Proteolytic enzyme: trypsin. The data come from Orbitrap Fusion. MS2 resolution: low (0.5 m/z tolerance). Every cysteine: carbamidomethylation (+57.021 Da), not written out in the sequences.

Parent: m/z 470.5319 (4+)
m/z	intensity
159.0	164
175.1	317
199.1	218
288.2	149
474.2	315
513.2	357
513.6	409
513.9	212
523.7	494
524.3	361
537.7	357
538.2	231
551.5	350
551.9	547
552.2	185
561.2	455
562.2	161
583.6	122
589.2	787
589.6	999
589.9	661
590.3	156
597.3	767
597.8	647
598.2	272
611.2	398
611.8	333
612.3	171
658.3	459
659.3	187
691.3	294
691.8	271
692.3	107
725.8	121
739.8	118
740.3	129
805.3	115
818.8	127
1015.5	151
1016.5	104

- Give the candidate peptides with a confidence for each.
  LIDRPLRPLFPSWLR
How sure: 99%

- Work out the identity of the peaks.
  {"159.0": "immonium W", "175.1": "y1", "199.1": "a2", "288.2": "y2", "474.2": "y3", "513.6": "y12+++", "537.7": "b9++", "551.9": "y13+++", "561.2": "y4", "562.2": "y4 iso1", "589.6": "y14+++", "611.2": "b10++", "658.3": "y5", "659.3": "y5 iso1", "691.8": "y11++", "805.3": "y6", "1015.5": "y8", "1016.5": "y8 iso1"}

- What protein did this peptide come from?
  Polyribonucleotide nucleotidyltransferase (pnp, Q115K2), residues 92 to 106.